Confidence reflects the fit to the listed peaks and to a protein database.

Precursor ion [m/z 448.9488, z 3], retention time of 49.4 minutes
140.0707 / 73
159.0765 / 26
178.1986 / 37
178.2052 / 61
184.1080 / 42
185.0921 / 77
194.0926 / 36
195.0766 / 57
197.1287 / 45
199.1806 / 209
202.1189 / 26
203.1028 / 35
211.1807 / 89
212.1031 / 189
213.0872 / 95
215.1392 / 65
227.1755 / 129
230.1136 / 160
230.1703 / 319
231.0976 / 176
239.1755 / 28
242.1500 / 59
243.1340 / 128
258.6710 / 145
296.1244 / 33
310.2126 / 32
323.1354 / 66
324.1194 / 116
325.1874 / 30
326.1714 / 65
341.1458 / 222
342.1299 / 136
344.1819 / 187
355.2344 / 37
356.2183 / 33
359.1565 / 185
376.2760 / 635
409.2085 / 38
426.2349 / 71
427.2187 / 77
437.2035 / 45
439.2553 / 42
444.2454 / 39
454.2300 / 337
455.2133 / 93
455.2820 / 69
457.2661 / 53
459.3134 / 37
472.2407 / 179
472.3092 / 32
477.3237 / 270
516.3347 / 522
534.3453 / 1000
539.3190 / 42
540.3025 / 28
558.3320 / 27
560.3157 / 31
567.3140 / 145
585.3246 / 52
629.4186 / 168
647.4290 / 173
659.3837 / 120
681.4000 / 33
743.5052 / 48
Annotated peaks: 376.2760 -> y1, 477.3237 -> y2, 534.3453 -> y3, 647.4290 -> y4, 230.1136 -> b2, 359.1565 -> b3, 472.2407 -> b4, 585.3246 -> b5, 459.3134 -> y2-H2O, 516.3347 -> y3-H2O, 258.6710 -> y3-H2O 2+, 629.4186 -> y4-H2O, 212.1031 -> b2-H2O, 213.0872 -> b2-NH3, 341.1458 -> b3-H2O, 342.1299 -> b3-NH3, 454.2300 -> b4-H2O, 455.2133 -> b4-NH3, 567.3140 -> b5-H2O, 202.1189 -> a2, 444.2454 -> a4, 159.0765 -> int. GT, 199.1806 -> int. LL-CO, 203.1028 -> int. TE-CO, 215.1392 -> int. EL-CO, 227.1755 -> int. LL, 231.0976 -> int. TE, 243.1340 -> int. EL, 326.1714 -> int. TEL-H2O, 344.1819 -> int. TEL, 356.2183 -> int. ELL, 457.2661 -> int. TELL, 230.1703 -> intact tag
Peptide matches:
- QTELLLLGTK(+229.16)	0.99
Modifications: a TMT 6/10/11-plex tag on K10
Precursor mass error: +1.4 ppm
Bonds covered: 8 of 9
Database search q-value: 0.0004
From protein: Peroxisomal sarcosine oxidase (Pipox, Q9D826)
Residues: 89-98
Measured neutral mass: 1343.825 Da
Order not fixed by the main ion series: Q1-T2

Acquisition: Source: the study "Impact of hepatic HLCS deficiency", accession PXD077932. The sample was sourced from Mus musculus. Sample conditions: run type: fraction series; material: liver; genotype: Hlcs floxed; time: 24 h fasted; tmt mix: eGFP-injected control and iCre-injected Hlcs liver knockout; fraction: 2. Proteins were subjected to digestion with trypsin. The mass spectrometer used was Orbitrap Fusion Lumos, with HCD as the fragmentation method.